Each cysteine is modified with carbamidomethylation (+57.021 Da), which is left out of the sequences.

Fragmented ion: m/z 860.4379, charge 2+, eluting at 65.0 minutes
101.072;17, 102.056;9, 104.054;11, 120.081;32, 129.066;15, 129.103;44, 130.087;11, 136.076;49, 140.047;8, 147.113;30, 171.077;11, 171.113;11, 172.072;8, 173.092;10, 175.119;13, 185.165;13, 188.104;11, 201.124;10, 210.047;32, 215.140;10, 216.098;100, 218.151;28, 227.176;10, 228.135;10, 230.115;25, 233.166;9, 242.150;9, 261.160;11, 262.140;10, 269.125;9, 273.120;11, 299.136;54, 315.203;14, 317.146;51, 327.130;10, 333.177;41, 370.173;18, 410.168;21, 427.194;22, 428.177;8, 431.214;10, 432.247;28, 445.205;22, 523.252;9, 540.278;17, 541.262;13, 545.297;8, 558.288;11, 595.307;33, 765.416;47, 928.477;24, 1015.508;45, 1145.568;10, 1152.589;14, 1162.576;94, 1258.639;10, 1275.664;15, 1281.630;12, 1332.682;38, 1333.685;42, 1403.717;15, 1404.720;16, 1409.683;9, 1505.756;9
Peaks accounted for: 216.098 [b2]; 1162.576 [y10]; 299.136 [b3-H2O]; 317.146 [b3]; 136.076 [imm Y]; 765.416 [y7]; 1015.508 [y9]; 129.103 [y1-H2O]; 1333.685 [y12 isotope]; 333.177 [y3]; 1332.682 [y12]; 595.307 [y5]; 120.081 [imm F]; 147.113 [y1]; 432.247 [y4]; 218.151 [y2]; 230.115 [internal-TAG]; 928.477 [y8]; 445.205 [b5]; 427.194 [b5-H2O]; 370.173 [b4-H2O]; 101.072 [internal-AG-CO]; 540.278 [b6-H2O]; 1404.720 [y13 isotope]; 1403.717 [y13]; 1275.664 [y11]; 129.066 [internal-AG]; 541.262 [b6-NH3]; 130.087 [y1-NH3]; 558.288 [b6]; 188.104 [a2]; 261.160 [internal-IF]; 171.113 [internal-GI]; 201.124 [y2-NH3]; 173.092 [internal-TA]; 1258.639 [y11-NH3]; 233.166 [internal-IF-CO]; 242.150 [internal-AGI]; 428.177 [b5-NH3]
Leading candidate: TNTAGIFSYGLYVDAK
Reliability: 99%
Not ruled out: none
Elemental formula: C79H118N18O25; Monoisotopic mass: 1718.8516 Da; Matched intensity: 79%; Bond coverage: 13 of 15; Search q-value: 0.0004; Measured neutral mass: 1718.861 Da; Stretches of unproven order: T1-N2, G10-L11

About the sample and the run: The sample was prepared from Actinia fragacea. Recorded for this sample: extract: SDT buffer protein extract, trypsin digest. Proteins were subjected to digestion with trypsin. Spectra were acquired by HCD fragmentation; the instrument was Q Exactive HF.